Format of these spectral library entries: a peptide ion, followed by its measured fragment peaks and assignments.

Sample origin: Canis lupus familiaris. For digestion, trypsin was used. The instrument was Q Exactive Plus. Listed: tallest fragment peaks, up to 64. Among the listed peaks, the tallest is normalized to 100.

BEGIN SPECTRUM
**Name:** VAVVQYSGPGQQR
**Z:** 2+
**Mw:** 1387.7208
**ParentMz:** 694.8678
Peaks
101.071, 16 "imm(Q)"
102.055, 7
110.071, 17
112.087, 4 "imm(R-NH3)"
117.102, 6
120.081, 13
129.102, 32
136.076, 9 "imm(Y)"
143.118, 22 "a2"
147.113, 17
155.081, 4 "int GP"
169.134, 5
171.113, 100 "b2"
171.149, 16 "int VV-CO"
175.119, 30 "y1"
185.093, 4
199.144, 9 "int VV"
200.139, 19 "int VQ-CO"
204.134, 10
207.113, 15
213.087, 4
225.159, 27
228.134, 30 "int VQ"
230.114, 4
235.108, 11
244.093, 5
244.165, 4
246.181, 4
247.107, 4
270.181, 80 "b3"
274.187, 5
292.130, 5 "int QY"
293.159, 4
299.169, 4
301.187, 19
303.177, 11 "y2"
327.202, 10 "int VVQ"
341.256, 10 "a4"
356.193, 4
369.249, 11 "b4"
388.220, 7
391.201, 4 "int VQY"
398.240, 11 "int AVVQ"
420.188, 9
452.181, 8
501.743, 6 "y9-H2O^2"
567.252, 8
585.310, 24 "y5"
589.288, 9
630.313, 6
631.318, 8
642.332, 39 "y6"
676.339, 4
729.364, 73 "y7"
875.394, 5 "y8-NH3"
892.427, 86 "y8"
919.430, 7
1002.464, 11
1020.486, 72 "y9"
1032.513, 5
1119.550, 40 "y10"
1143.530, 4
1160.568, 4
1218.607, 7
END SPECTRUM
Posterior probability: 99%